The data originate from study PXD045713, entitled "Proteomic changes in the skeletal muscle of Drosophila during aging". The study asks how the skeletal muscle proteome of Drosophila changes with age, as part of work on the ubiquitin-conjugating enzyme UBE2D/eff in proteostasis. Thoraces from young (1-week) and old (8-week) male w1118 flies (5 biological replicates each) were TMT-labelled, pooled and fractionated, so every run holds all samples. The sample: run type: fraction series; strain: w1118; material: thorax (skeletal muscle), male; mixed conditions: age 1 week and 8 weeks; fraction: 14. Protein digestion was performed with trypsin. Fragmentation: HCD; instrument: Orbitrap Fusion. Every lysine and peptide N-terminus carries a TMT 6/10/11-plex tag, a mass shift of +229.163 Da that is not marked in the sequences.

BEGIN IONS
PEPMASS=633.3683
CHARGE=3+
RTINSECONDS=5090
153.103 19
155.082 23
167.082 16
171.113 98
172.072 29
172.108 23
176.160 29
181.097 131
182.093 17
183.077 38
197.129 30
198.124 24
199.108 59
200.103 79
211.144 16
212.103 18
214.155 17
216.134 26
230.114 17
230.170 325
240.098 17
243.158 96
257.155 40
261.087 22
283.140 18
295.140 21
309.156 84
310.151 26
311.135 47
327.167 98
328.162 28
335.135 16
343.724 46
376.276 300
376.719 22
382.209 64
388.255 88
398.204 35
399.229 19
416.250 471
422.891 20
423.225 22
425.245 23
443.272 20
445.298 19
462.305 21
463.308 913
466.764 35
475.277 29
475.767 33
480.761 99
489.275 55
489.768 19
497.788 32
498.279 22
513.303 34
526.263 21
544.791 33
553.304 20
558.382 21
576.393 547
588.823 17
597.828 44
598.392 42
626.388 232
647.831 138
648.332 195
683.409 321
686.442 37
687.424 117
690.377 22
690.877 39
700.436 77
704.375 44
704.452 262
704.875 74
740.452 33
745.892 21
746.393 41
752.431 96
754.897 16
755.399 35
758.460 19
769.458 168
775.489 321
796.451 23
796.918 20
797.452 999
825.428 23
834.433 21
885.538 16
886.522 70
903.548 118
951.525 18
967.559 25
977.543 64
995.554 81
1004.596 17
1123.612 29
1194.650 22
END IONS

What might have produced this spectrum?
WPLGNPTQAQLSK, confident

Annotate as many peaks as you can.
- 171.113: internal LG
- 172.072: internal GN
- 172.108: internal QA-CO
- 181.097: internal PT-H2O
- 199.108: internal PT
- 200.103: internal QA
- 211.144: internal PL
- 212.103: internal NP
- 230.114: internal TQ
- 230.170: cleaved tag
- 309.156: internal PTQ-H2O
- 327.167: internal PTQ
- 328.162: internal QAQ
- 343.724: y4-H2O++
- 376.276: y1
- 382.209: internal PLGN
- 398.204: internal PTQA
- 416.250: b1
- 443.272: y6-H2O++
- 445.298: y2-H2O
- 463.308: y2
- 513.303: b2
- 526.263: internal PTQAQ
- 558.382: y3-H2O
- 576.393: y3
- 598.392: a3
- 626.388: b3
- 683.409: b4
- 686.442: y4-H2O
- 687.424: y4-NH3
- 704.452: y4
- 758.460: y5-NH3
- 769.458: a5
- 775.489: y5
- 797.452: b5
- 885.538: y6-H2O
- 886.522: y6-NH3
- 903.548: y6
- 967.559: a7
- 977.543: b7-H2O
- 995.554: b7
- 1004.596: y7
- 1123.612: b8
- 1194.650: b9